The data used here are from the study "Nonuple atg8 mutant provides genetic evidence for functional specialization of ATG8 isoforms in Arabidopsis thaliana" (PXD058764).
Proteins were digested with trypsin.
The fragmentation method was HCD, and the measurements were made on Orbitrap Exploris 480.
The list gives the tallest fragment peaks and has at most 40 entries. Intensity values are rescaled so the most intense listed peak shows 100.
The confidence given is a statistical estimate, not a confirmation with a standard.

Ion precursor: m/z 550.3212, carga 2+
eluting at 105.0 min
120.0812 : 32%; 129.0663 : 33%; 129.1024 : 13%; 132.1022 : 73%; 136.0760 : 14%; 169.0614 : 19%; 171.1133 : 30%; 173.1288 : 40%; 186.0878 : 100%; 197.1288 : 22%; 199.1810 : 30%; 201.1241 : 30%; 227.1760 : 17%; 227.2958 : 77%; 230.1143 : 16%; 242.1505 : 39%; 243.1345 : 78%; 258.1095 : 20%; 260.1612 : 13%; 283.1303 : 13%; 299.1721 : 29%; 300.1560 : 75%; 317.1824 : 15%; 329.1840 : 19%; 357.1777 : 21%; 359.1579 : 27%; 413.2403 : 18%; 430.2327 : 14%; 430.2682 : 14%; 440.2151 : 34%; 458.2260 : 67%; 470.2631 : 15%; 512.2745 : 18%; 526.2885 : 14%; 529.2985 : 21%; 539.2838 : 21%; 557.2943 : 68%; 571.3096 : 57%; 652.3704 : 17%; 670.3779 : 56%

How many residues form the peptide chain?
11 residues long.

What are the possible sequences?
1. VTGAEVILGQI (high, 99%)

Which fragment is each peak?
186.09: int GQ
243.13: y2-NH3
300.16: y3-NH3
132.10: y1
557.29: b6
458.23: b5
670.38: b7
173.13: a2
242.15: y2-H2O
440.22: b5-H2O
129.07: int GA
199.18: int IL-CO
171.11: int LG
201.12: b2
299.17: y3-H2O
359.16: int TGAE
357.18: int GAEV
529.30: a6
539.28: b6-H2O
258.11: int GAE
329.18: b4
413.24: y4-NH3
652.37: b7-H2O
227.18: int IL
230.11: int TGA
317.18: y3
430.23: a5
430.27: y4
260.16: y2

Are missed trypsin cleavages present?
None.

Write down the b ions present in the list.
b2, b4, b5, b6 and b7.